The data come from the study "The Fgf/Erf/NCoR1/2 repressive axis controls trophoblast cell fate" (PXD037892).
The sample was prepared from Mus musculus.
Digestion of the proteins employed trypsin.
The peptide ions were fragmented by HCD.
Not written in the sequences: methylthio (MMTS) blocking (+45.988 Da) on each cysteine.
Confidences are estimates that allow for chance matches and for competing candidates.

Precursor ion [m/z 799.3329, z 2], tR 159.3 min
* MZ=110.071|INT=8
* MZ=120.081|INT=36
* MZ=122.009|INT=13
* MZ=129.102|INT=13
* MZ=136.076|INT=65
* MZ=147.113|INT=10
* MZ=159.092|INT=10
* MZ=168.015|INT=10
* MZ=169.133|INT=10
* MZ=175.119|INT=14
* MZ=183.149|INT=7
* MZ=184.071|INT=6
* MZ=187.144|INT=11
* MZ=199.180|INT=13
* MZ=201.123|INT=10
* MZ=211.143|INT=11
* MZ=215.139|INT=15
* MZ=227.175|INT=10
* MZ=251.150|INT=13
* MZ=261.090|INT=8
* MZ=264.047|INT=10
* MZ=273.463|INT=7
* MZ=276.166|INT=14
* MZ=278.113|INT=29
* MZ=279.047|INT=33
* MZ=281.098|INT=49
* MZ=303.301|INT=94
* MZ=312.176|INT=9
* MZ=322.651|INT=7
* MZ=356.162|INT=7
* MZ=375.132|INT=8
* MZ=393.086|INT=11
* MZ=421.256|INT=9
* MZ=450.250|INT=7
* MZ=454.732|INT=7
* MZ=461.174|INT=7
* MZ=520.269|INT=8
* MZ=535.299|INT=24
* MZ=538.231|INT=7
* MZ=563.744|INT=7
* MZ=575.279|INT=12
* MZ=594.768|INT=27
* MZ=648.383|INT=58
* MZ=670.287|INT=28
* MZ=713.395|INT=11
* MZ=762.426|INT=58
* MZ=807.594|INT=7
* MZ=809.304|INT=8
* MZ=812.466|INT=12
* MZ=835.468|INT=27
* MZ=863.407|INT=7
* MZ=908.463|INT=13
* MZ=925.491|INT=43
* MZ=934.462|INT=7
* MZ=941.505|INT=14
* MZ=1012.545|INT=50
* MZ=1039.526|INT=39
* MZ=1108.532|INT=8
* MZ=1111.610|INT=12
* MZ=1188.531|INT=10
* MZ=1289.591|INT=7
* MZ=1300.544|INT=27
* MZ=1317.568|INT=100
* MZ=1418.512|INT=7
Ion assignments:
1317.568,b11
136.076,immonium Y
762.426,b7
648.383,b6
281.098,y2
925.491,b8
1039.526,b9
279.047,int. CE
278.113,int. NY
594.768,b10++
1300.544,b11-NH3
535.299,b5
908.463,b8-NH3
251.150,b2
1188.531,b10
168.015,y1
264.047,int. NC
421.256,b4
520.269,b9++
110.071,immonium H
454.732,b8-NH3++
Top candidate: LHGLNINYNCEIC
Confidence: 0.99
PTMs: only the fixed ones
Precursor mass error: -2.8 ppm
Intensity explained: 52%
Bond coverage: 10 of 12
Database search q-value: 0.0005
Species: Mus musculus
Stretches of unproven order: L1-H2, G3-L4